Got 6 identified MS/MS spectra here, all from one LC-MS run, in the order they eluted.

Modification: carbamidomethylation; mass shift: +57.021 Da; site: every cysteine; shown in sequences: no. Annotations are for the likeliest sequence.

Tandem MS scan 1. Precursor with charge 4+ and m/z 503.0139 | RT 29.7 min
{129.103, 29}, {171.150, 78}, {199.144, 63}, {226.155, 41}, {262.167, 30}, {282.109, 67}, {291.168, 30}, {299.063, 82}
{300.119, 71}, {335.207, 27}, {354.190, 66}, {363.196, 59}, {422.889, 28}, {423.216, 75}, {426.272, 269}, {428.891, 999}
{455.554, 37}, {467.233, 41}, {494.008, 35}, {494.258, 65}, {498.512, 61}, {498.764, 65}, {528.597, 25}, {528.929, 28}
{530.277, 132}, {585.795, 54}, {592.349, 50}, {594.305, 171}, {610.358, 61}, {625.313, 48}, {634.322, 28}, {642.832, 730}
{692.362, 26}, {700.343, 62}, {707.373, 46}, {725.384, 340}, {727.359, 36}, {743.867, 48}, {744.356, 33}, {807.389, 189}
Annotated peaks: y3 (291.168), y10(2+) (530.277), y11(2+) (594.305), y12(2+) (642.832), y12(3+) (428.891), y13(2+) (700.343), y13(3+) (467.233), y14(2+) (743.867), y15(3+) (528.597), b2 (226.155), b4 (426.272), b5(2+) (262.167), b6 (610.358), b7 (725.384), b7(2+) (363.196), y1-H2O (129.103), y11-NH3(2+) (585.795), y12-NH3(2+) (634.322), b6-H2O (592.349), b7-H2O (707.373), b7-H2O(2+) (354.190), prec-H2O(4+) (498.512), internal PSD-H2O (282.109), internal PSD (300.119), prec-H2O(4+) M+1 (498.764), y15(3+) M+1 (528.929)
Candidates:
- KPSLPSDPQDRPGTLEGSK [0.90]
Chemical formula: C85H141N25O31
Monoisotopic mass: 2008.0225 Da
Backbone bonds with an ion: 8 of 18

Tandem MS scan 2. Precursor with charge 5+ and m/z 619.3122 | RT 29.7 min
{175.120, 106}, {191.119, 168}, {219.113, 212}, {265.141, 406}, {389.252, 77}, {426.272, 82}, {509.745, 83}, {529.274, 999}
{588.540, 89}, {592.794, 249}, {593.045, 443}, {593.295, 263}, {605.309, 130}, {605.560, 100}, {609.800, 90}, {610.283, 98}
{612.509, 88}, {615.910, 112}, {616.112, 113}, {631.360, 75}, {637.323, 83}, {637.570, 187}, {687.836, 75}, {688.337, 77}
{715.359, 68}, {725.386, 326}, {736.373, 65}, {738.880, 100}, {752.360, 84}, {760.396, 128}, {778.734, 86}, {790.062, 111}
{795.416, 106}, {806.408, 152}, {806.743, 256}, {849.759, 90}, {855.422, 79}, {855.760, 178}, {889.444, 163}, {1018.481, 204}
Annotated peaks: y1 (175.120), y5 (529.274), y5(2+) (265.141), y13(2+) (687.836), y14(2+) (752.360), y22(3+) (790.062), b4 (426.272), b7 (725.386), b14(2+) (738.880), b15(2+) (795.416), b22(3+) (778.734), b24(3+) (855.422), prec-NH3(5+) (615.910), prec-NH3(5+) M+1 (616.112), y13(2+) M+1 (688.337), b24(3+) M+1 (855.760)
Candidates:
- KPSLPSDPQDRPGTLEGSKQSQTEPEGAR [0.90]
Chemical formula: C128H210N40O49
Monoisotopic mass: 3091.5170 Da
Backbone bonds with an ion: 8 of 28
Probable second peptide in the scan: AFEEENQTIR (2+, m/z 618.80): b2 (219.113), y3 (389.252), y6 (760.396), y7 (889.444), y8 (1018.481)

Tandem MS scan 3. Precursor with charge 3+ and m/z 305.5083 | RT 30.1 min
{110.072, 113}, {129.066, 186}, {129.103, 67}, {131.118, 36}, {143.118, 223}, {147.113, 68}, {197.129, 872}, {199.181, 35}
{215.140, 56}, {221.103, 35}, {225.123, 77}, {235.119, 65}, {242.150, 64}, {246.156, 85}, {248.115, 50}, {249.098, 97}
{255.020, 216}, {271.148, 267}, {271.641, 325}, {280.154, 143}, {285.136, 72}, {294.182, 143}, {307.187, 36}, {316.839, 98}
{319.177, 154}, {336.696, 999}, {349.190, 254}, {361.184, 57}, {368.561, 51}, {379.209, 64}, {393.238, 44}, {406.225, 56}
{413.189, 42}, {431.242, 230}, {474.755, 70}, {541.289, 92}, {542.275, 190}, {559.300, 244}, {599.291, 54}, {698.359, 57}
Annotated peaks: y1 (147.113), y2 (294.182), y3 (431.242), y4 (559.300), y4(2+) (280.154), y5(2+) (336.696), y6(2+) (393.238), y1-H2O (129.103), y4-H2O (541.289), y4-NH3 (542.275), y4-NH3(2+) (271.641), b2-H2O (225.123), a2 (215.140), internal IQ (242.150), internal HF (285.136), internal IQH (379.209), H immonium (110.072)
Candidates:
- EIIQHFK [0.99]
Chemical formula: C43H67N11O11
Monoisotopic mass: 913.5022 Da
Backbone bonds with an ion: 6 of 6

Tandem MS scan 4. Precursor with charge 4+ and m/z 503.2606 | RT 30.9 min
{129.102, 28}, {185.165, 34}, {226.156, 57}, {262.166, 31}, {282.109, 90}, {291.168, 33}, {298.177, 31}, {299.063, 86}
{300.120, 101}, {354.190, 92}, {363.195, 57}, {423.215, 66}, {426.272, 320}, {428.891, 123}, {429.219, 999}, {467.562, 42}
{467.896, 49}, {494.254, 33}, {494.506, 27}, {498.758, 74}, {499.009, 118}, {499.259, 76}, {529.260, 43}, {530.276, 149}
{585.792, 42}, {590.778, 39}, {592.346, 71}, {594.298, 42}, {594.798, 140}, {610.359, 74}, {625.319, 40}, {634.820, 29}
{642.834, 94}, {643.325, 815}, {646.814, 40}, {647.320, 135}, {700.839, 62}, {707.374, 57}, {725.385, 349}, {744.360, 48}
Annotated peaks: y3 (291.168), y10(2+) (530.276), y11(2+) (594.798), y12(2+) (643.325), y12(3+) (429.219), y13(2+) (700.839), y13(3+) (467.562), y14(2+) (744.360), b2 (226.156), b4 (426.272), b5(2+) (262.166), b6 (610.359), b7 (725.385), b7(2+) (363.195), y1-H2O (129.102), y11-H2O(2+) (585.792), b6-H2O (592.346), b7-H2O (707.374), b7-H2O(2+) (354.190), prec-H2O(4+) (498.758), prec-NH3(4+) (499.009), internal PSD-H2O (282.109), internal PSL (298.177), internal PSD (300.120), y13(3+) M+1 (467.896), prec-NH3(4+) M+1 (499.259)
Candidates:
- KPSLPSDPQ(+0.98)DRPGTLEGSK [0.90]
Chemical formula: C85H140N24O32
Monoisotopic mass: 2009.0065 Da
Backbone bonds with an ion: 8 of 18

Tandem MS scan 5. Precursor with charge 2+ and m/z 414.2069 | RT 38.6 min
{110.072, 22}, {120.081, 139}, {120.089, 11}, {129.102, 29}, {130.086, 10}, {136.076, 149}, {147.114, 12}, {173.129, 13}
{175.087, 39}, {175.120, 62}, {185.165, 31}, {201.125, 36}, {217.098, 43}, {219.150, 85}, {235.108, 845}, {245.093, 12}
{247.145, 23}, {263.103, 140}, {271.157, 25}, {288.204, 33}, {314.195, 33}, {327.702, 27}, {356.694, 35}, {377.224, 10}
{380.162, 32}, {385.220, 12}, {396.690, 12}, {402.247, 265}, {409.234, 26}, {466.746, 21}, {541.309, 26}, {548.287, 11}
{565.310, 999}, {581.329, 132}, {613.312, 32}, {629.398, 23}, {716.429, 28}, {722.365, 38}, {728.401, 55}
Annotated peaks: y1 (175.120), y2 (288.204), y3 (402.247), y4 (565.310), b2 (263.103), y3-NH3 (385.220), y4-NH3 (548.287), b2-H2O (245.093), a2 (235.108), Y immonium (136.076)
Candidates:
- (+42.01)-GYYNLR [0.95]
Chemical formula: C38H54N10O11
Monoisotopic mass: 826.3974 Da
Backbone bonds with an ion: 4 of 5

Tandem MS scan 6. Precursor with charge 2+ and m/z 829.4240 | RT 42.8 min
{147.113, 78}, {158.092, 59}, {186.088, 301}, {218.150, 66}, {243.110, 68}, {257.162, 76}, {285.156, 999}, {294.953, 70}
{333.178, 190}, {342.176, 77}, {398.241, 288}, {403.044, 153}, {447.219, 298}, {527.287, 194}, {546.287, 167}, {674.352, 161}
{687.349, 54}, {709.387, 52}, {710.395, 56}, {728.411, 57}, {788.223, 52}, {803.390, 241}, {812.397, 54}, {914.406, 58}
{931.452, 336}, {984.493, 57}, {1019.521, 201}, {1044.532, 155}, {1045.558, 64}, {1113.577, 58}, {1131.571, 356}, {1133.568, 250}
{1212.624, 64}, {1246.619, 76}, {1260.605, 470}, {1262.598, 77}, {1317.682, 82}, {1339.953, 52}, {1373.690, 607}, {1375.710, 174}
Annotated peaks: y1 (147.113), y2 (218.150), y3 (333.178), y4 (447.219), y5 (546.287), y6 (674.352), y7 (803.390), y8 (931.452), y9 (1044.532), y10 (1131.571), y11 (1260.605), y12 (1373.690), y12(2+) (687.349), b2 (186.088), b3 (285.156), b4 (398.241), b5 (527.287), b9 (984.493), b7-H2O (709.387), a2 (158.092), a3 (257.162), internal QVN (342.176)
Candidates:
- NAVIESLQEQVNN(+0.98)AK [0.95]
- NAVIESLQEQVN(+0.98)NAK [0.05]
Chemical formula: C69H116N20O27
Monoisotopic mass: 1656.8319 Da
Backbone bonds with an ion: 13 of 14

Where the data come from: Sample species: Homo sapiens. Proteolysis was carried out with trypsin. The data were collected using HCD fragmentation.